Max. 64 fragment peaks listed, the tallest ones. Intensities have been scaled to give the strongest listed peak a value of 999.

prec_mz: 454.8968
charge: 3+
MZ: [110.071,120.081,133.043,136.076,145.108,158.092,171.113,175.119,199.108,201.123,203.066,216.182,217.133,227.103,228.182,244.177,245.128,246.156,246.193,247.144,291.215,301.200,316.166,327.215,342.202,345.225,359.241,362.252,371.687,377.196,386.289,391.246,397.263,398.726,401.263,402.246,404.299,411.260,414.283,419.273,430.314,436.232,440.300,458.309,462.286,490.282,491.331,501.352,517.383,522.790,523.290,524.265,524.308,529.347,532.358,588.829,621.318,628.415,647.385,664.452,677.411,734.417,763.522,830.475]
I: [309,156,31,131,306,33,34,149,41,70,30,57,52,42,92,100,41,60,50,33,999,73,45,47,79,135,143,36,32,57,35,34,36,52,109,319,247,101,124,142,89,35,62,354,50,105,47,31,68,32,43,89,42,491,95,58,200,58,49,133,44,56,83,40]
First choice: (itraq4)-TIMHDPFAMR, almost certain, 99%
Modified residues: an iTRAQ 4-plex tag on the N-terminus | Calculated mass: 1361.6706 Da | Mass error: -1.5 ppm | Explained intensity: 24% | Taxon: Mus musculus | Neutral mass: 1361.669 Da
Annotated peaks: {"110.071": "imm. H", "120.081": "imm. F", "145.108": "intact tag", "158.092": "y1-NH3", "175.119": "y1", "246.156": "b1", "359.241": "b2", "371.687": "b5^2", "377.196": "y3", "462.286": "a3", "490.282": "b3", "524.265": "y4", "621.318": "y5"}

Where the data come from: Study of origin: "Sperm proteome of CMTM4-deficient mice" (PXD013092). This sample is of Mus musculus origin. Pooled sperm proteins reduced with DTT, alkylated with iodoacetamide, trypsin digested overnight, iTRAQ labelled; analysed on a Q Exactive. Sample conditions: material: sperm; itraq mix: Cmtm4 knockout and wild type. Proteins were proteolysed with trypsin. The mass spectrometer was Q Exactive.